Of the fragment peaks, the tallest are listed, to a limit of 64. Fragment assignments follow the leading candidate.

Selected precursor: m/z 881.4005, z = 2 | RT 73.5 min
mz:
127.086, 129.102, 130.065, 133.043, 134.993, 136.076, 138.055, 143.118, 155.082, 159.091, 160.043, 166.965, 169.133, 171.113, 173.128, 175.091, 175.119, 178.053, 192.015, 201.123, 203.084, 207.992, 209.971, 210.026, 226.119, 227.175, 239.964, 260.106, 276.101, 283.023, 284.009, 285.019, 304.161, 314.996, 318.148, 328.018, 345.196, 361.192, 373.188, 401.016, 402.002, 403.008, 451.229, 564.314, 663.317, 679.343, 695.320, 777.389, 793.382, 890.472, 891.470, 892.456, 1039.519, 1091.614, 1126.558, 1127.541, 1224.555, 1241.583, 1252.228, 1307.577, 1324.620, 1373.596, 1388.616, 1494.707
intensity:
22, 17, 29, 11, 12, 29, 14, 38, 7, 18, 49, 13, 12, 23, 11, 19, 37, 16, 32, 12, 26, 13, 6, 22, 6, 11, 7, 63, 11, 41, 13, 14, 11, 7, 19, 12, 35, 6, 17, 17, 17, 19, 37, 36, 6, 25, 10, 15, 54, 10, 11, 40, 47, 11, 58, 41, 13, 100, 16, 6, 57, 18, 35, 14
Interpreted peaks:
y1: 175.119
y2: 304.161
y3: 451.229
y4: 564.314
y5: 679.343
y7: 892.456
Peptide call: FDIEM[+15.9949]SMRGDIFER
Confidence: 65%
Could also be: FDIEMSM[+15.9949]RGDIFER - 25%
The fragments leave the site open.
Protein's organism: Homo sapiens; Observed mass: 1760.786 Da

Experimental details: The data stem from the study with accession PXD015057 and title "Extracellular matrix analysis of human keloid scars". Sample species: Homo sapiens. Enzyme used for proteolysis: trypsin. The mass spectrometer was Q Exactive.